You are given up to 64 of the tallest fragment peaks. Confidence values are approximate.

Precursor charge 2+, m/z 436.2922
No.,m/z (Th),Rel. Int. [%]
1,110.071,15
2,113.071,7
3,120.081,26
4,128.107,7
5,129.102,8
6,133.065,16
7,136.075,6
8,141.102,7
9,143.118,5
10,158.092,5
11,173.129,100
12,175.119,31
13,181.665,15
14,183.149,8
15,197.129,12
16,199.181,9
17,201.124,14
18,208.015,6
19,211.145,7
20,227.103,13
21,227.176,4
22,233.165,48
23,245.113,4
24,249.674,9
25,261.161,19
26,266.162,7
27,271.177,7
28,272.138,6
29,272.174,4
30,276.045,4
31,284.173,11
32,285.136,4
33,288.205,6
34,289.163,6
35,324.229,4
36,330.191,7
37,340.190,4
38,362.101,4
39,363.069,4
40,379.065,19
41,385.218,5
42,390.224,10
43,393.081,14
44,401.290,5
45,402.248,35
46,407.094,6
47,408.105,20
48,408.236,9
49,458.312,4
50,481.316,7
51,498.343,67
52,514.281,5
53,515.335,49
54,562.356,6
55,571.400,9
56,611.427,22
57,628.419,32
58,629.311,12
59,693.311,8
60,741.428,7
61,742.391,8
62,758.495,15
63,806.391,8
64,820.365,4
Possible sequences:
  IFIPILR (confident, 99%)
Modifications: none; Chemical formula: C44H74N10O8; Theoretical neutral mass: 870.5691 Da; Error: +0.8 ppm; Bonds covered: 6 of 6; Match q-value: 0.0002; Protein match: Conserved protein (Rv1232c, O86315); Residues: 57-63; Organism: Mycobacterium tuberculosis; Precursor neutral mass: 870.570 Da
Assigned peaks: 120.081 is imm F, 158.092 is y1-NH3, 175.119 is y1, 233.165 is a2, 249.674 is y4^2+, 261.161 is b2, 271.177 is y2-NH3, 288.205 is y2, 324.229 is IPI internal, 401.290 is y3, 481.316 is y4-NH3, 498.343 is y4, 611.427 is y5, 758.495 is y6

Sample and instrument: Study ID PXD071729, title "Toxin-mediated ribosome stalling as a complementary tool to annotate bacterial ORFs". Material from Mycobacterium tuberculosis H37Rv was analysed. Digest: trypsin. Mass spectrometer: Orbitrap Eclipse.